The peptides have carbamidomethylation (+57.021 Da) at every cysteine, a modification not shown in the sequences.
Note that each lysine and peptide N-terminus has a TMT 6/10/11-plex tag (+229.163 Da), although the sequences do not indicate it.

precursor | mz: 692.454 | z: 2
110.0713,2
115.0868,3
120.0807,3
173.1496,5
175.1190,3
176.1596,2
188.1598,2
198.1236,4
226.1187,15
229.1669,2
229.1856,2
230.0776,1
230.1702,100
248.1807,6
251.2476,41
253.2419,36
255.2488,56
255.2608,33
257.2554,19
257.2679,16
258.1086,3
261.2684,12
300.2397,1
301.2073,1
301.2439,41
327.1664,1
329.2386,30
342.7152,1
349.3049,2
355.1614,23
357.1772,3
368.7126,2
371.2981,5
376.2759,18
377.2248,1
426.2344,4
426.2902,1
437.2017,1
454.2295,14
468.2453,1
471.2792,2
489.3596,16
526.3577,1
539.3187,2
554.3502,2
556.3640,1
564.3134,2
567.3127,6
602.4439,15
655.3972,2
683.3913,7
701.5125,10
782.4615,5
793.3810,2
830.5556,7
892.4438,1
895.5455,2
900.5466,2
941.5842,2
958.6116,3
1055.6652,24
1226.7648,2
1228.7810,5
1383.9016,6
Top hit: VLNPELIK
P(correct): 95%
Chemical formula: C59[13C]8H116N12[15N]2O16 | Calculated monoisotopic mass: 1382.8903 Da | Protein's organism: Cyprinodon variegatus | Order not shown by the fragments: L2-N3, P4-E5
Fragment matches: 230.1702 is tag ion; 301.2439 is a1+; 329.2386 is b1+; 376.2759 is y1+; 454.2295 is internal LNPE; 489.3596 is y2+; 556.3640 is b3+; 602.4439 is y3+; 782.4615 is b5+; 895.5455 is b6+; 1055.6652 is y7+; 1383.9016 is p+

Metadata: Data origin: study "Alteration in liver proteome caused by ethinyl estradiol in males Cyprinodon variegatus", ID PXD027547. The biological material was derived from Cyprinodon variegatus. Conditions of this sample: run type: fraction series; material: liver; sex: male; TMT mix: 5 ethinyl estradiol 100 ng/L pools and 5 solvent control (DMSO) pools; time: 7 days exposure. Protease: trypsin. The measurements were made on LTQ Orbitrap Elite.